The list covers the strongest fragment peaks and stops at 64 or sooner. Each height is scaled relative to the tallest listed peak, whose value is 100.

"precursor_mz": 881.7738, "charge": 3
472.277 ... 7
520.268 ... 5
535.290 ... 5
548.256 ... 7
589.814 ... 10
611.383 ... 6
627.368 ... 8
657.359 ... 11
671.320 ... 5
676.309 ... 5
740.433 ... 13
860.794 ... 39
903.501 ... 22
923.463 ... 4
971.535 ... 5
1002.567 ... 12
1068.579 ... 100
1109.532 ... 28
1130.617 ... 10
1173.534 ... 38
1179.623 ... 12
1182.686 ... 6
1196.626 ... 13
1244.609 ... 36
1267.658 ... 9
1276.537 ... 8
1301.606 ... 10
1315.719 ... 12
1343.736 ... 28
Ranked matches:
1) VFDWQTQC[Carbamidomethyl]PTLAQPNSLSFLYK, 90%
Theoretical neutral mass: 2642.2839 Da | Precursor mass error: +5.9 ppm | Stretches of unproven order: V1-W4, T6-L11, N15-L17, S18-K22
Assignments: b4 548.256, y10-H2O^2+ 589.814, y5 657.359, b5 676.309, y8 971.535, y9 1068.579, y10-NH3 1179.623, y10 1196.626, y11 1267.658
Probably co-isolated: RDILLEYVQNVKPEFM[Oxidation]EMFVK/3 at m/z 882.12, with b6 740.433, b8 1002.567, b9 1130.617, y9 1173.534, b11 1343.736

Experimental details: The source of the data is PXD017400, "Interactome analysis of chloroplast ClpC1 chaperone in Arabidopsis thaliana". Source species: Arabidopsis thaliana. Experimental condition: material: rosette leaf, StrepTactin affinity eluate. For digestion, trypsin was used. Instrument: Q Exactive.